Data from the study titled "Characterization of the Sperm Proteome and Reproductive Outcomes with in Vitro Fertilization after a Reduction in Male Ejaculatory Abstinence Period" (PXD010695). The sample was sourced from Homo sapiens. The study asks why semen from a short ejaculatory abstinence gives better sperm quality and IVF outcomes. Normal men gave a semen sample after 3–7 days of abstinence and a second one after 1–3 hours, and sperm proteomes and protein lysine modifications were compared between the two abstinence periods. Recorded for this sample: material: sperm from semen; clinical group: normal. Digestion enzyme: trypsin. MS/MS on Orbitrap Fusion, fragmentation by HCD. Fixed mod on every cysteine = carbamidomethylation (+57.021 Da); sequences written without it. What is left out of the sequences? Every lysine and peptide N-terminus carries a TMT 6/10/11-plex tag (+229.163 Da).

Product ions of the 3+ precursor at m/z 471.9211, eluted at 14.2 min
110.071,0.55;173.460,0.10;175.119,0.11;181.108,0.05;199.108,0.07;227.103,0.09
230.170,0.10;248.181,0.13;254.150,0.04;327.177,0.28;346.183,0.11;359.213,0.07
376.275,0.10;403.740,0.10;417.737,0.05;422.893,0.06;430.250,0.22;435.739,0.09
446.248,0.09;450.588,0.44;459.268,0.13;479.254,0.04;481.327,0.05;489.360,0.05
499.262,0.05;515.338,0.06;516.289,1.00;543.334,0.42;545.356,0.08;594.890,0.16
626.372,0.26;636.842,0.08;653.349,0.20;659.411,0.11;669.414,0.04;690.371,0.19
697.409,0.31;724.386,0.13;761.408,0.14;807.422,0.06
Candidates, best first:
1) EALM[Oxidation]AHGLGNR (prob. 99%)
Modifications: oxidation on M4 | Precursor error: +1.2 ppm | Matched intensity: 75% | Cleavages seen: 9 of 10 | Neutral mass: 1412.741 Da
Assigned peaks: 175.119 = y1 +R; 346.183 = y3 +GN; 459.268 = y4 +L; 516.289 = y5 +G; 653.349 = y6 +H; 327.177 = y6 2+; 724.386 = y7 +A; 359.213 = b1 +E; 430.250 = b2 +A; 543.334 = b3 +L; 690.371 = b4 +M[Oxidation]; 761.408 = b5 +A; 499.262 = y5-NH3; 807.422 = y8-CH4SO; 626.372 = b4-CH4SO; 697.409 = b5-CH4SO; 515.338 = a3; 450.588 = parent-CH4SO 3+; 110.071 = immonium H; 230.170 = intact tag